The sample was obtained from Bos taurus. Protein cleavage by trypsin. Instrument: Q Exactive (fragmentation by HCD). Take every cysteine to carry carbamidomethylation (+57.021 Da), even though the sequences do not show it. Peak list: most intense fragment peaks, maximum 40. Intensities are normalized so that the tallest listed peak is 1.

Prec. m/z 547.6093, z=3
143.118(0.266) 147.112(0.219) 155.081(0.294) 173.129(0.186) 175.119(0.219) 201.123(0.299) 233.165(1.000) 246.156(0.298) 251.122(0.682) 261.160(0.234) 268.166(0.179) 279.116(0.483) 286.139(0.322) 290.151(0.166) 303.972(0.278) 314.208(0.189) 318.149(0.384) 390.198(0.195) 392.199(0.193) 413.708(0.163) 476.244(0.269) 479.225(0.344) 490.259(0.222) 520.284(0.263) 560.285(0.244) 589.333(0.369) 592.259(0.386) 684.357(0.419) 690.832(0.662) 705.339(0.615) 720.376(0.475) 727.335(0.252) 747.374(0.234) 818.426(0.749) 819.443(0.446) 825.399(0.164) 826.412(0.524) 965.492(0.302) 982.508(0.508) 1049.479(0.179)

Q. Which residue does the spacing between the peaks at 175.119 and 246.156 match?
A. The interval measures 71.037 and matches alanine (A), residue mass 71.037.

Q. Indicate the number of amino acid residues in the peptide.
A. Length: 14 residues.

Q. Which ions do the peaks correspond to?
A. 175.119 y1 +R | 246.156 y2 +A | 476.244 y4 +TE | 589.333 y5 +L | 720.376 y6 +M | 819.443 y7 +V | 982.508 y8 +Y | 560.285 y9²⁺ +H | 690.832 y12²⁺ +SSS | 747.374 y13²⁺ +L | 261.160 b2 +FL | 233.165 a2

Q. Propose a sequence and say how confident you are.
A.
1. FLSSSHYVMLTEAR: 99%

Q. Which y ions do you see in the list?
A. y1, y2, y4, y5, y6, y7, y8, y9, y12 and y13.

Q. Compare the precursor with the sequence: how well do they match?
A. Theoretical m/z = 547.6082, thus error = +2.0 ppm.